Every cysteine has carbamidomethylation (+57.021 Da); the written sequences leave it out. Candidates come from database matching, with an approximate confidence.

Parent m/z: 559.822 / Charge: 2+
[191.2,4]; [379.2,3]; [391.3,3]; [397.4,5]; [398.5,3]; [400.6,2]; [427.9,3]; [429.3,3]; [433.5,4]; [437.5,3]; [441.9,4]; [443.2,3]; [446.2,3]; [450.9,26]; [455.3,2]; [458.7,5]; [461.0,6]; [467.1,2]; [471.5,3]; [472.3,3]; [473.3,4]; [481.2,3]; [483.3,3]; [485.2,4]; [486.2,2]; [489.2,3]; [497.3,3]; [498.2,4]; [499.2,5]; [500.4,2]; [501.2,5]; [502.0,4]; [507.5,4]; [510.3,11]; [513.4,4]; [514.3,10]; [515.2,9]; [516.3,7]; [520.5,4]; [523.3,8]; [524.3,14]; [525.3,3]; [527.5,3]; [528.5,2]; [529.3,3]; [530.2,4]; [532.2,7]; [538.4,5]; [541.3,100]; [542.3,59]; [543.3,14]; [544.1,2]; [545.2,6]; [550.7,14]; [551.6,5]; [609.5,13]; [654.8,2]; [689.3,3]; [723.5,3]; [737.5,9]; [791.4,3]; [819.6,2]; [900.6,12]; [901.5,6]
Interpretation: AFYQVLHLK (99%)
PTMs: none
Formula: C55H83N13O12
Theoretical neutral mass: 1117.6284 Da
Share of listed intensity explained: 23%
Backbone bonds with an ion: 5 of 8
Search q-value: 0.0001
Species: Staphylococcus aureus
Precursor neutral mass: 1117.629 Da
Fragment assignments: y7(2+) 450.9, precursor-H2O(2+) 550.7, y8(2+) 524.3, y5 609.5, y7 900.6, b4 or y4 510.3, y6 737.5, y7 iso1 901.5, y3 397.4, a2 191.2

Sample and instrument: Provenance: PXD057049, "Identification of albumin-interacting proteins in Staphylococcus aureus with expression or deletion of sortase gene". Biological source: Staphylococcus aureus. The sample: genotype: srtA deletion; treatment: albumin bait; extract: albumin pull-down. Protease used: trypsin. Mass spectrometer: LTQ Orbitrap Elite. Fragmentation method: CID. Fragment tolerance: 0.5 m/z.